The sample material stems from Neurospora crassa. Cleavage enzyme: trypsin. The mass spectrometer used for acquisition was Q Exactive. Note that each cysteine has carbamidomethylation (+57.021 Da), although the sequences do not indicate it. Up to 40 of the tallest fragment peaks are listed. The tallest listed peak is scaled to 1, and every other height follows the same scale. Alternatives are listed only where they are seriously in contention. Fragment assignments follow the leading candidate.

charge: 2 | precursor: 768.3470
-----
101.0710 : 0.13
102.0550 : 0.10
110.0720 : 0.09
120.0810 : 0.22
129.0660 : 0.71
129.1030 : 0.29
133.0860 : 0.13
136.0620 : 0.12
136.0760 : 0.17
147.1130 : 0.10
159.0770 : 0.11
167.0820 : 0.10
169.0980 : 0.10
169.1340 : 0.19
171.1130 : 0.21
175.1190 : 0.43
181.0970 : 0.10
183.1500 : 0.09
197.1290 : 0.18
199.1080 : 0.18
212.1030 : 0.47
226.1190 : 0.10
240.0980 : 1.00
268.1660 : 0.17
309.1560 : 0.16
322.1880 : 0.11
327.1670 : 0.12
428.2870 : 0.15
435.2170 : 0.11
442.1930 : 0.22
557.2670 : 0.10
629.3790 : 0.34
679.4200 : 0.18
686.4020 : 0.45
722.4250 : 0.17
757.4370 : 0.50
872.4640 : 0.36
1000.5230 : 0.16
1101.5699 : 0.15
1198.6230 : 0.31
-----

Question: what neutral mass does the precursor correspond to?
The expression (m/z − 1.00728) × 2 evaluates to 1534.679 Da.

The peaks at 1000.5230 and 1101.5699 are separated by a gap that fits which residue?
The peaks are 101.0469 apart, matching threonine (T) with residue mass 101.0477.

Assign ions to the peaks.
175.12: y1
322.19: y2
629.38: y5
686.40: y6
757.44: y7
872.46: y8
1000.52: y9
1101.57: y10
1198.62: y11
240.10: b2-H3PO4
129.07: int AG
171.11: int PT-CO
181.10: int PT-H2O
199.11: int PT
226.12: int QP
309.16: int QPT-H2O
327.17: int QPT
442.19: int PTQD
101.07: Imm-Q
120.08: Imm-F

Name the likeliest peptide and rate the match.
(+42.01)-S(+79.97)QPTQDAGPPLFR
Match confidence: firm, 99%

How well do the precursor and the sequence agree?
-1.5 ppm, based on a calculated m/z of 768.3481.